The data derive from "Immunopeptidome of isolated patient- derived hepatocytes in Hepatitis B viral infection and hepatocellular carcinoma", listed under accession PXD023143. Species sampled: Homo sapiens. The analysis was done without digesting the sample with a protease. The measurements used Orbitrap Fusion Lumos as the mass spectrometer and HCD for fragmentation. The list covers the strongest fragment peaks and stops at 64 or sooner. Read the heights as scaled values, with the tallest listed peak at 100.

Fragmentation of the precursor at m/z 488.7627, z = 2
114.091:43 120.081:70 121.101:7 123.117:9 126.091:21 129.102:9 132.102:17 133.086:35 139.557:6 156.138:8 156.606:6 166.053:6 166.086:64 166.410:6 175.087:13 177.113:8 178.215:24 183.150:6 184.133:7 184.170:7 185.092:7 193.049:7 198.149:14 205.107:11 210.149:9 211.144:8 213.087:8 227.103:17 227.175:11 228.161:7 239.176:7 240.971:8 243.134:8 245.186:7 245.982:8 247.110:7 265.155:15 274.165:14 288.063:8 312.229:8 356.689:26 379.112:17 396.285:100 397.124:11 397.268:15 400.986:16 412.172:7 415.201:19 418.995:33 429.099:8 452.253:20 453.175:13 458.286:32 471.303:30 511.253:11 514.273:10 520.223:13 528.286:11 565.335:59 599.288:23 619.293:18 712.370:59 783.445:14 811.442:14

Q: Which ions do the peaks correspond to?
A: 166.086 -> y(1) | 265.155 -> y(2) | 211.144 -> b(2) | 452.253 -> b(5) | 565.335 -> b(6) | 712.370 -> b(7) | 811.442 -> b(8) | 183.150 -> a(2) | 783.445 -> a(8) | 415.201 -> int(PGLM[Oxidation]) | 514.273 -> int(PGLM[Oxidation]V) | 599.288 -> int(PSPGLM[Oxidation]) | 120.081 -> imm. F

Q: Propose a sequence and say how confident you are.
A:
1. IPSPGLM[Oxidation]VF | confident, 99%

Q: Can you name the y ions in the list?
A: y1 and y2.